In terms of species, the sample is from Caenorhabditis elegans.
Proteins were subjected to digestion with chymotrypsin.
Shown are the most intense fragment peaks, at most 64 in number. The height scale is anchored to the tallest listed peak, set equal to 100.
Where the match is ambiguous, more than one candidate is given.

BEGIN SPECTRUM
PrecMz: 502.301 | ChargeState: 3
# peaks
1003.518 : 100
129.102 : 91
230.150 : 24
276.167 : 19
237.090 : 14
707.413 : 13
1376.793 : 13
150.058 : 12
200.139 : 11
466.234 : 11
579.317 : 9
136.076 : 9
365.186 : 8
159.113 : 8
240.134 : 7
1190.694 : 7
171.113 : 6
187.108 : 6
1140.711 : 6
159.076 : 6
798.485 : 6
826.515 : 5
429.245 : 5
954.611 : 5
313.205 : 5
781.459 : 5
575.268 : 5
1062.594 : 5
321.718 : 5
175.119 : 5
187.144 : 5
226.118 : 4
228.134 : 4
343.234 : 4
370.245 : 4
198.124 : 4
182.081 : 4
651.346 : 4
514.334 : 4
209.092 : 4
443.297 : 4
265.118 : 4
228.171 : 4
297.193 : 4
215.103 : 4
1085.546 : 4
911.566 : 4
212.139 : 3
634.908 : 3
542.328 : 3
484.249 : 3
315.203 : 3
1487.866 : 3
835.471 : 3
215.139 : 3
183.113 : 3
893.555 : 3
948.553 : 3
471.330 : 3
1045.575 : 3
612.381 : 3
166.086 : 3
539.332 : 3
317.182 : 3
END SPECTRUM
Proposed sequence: KSVKNIQKITKSM 0.99
Bonds covered: 11 of 12 | Protein match: F-ATPase gamma subunit (CELE_Y69A2AR.18, Q95XJ0) | Protein positions: 36-48 | Order taken from the database: S2-V3
Fragment annotation: 150.058 is y1, 237.090 is y2, 365.186 is y3, 466.234 is y4, 579.317 is y5, 707.413 is y6, 835.471 is y7, 948.553 is y8, 1062.594 is y9, 1190.694 is y10, 1376.793 is y12, 315.203 is b3, 443.297 is b4, 798.485 is b7, 1140.711 is b10, 634.908 is b11^2, 1045.575 is y9-NH3, 198.124 is b2-H2O, 297.193 is b3-H2O, 539.332 is b5-H2O, 781.459 is b7-NH3, 317.182 is int. TKS, 343.234 is int. KIT, 370.245 is int. IQK, 429.245 is int. SVKN, 471.330 is int. KITK